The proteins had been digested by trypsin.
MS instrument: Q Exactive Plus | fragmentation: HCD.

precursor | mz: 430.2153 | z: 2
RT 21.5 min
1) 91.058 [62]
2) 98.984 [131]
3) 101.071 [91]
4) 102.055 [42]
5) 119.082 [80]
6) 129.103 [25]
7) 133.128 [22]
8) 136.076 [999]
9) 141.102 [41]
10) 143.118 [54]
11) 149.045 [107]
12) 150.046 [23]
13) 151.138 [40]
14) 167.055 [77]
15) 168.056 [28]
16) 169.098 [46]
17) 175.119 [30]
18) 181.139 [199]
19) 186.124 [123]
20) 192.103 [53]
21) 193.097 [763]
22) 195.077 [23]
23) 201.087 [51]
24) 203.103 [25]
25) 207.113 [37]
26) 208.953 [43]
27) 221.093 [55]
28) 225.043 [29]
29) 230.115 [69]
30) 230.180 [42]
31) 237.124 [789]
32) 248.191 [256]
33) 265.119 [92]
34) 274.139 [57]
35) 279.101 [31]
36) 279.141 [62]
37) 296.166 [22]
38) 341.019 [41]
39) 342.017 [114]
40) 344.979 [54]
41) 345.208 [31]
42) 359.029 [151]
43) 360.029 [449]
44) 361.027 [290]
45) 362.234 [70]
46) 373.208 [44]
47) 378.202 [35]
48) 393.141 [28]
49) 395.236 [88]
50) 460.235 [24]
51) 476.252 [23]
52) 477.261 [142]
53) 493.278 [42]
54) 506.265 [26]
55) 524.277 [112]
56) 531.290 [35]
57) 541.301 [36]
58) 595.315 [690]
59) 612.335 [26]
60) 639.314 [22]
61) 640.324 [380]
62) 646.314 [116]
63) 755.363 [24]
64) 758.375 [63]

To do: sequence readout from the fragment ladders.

The precursor appears at m/z 430.2153 with charge 2+; its neutral mass is 858.416 Da.

We read the y series from the C-terminus, starting from water plus a proton (19.018):
y1 181.139: +162.121 = R(+6.02)
y2 296.166: +115.027 = D
y3 395.236: +99.070 = V
y4 524.277: +129.041 = E
y5 595.315: +71.038 = A
y6 758.375: +163.060 = Y
From the last y ion up to MH+: 101.05 = T

The peptide assignment is TYAEVDR[+6.0201], for which the calculated mass is 858.418 Da.

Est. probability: 99%
Fragment annotation: 181.139 [y(1) +R[+6.0201]] | 296.166 [y(2) +D] | 395.236 [y(3) +V] | 524.277 [y(4) +E] | 595.315 [y(5) +A] | 758.375 [y(6) +Y] | 265.119 [b(2) +TY] | 279.141 [y(2)-NH3] | 506.265 [y(4)-H2O] | 237.124 [a(2)] | 201.087 [int(AE)] | 102.055 [imm E] | 136.076 [imm Y]